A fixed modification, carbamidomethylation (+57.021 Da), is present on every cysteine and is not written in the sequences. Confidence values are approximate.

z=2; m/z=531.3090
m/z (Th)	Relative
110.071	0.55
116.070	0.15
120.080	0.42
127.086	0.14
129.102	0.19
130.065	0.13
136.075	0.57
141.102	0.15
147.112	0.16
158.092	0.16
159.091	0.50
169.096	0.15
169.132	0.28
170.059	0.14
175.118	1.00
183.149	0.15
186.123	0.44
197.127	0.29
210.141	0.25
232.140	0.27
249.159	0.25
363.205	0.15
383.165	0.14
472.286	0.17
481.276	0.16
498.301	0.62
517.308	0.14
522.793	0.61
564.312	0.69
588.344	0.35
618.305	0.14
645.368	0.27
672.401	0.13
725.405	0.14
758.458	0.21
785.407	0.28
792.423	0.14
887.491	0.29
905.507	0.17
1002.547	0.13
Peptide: RLLDFLER (almost certain, 99%)
Monoisotopic mass: 1060.6029 Da; Share of listed intensity explained: 42%; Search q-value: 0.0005
Fragment matches: 175.12 -> y(1); 564.31 -> y(4); 498.30 -> b(4); 522.79 -> precursor-NH3^2+; 120.08 -> Imm-F; 887.49 -> b(7); 645.37 -> b(5); 758.46 -> b(6); 905.51 -> y(7); 158.09 -> y(1)-NH3; 481.28 -> b(4)-NH3; 792.42 -> y(6)

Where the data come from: The proteins underwent trypsin digestion. The data come from Q Exactive HF-X.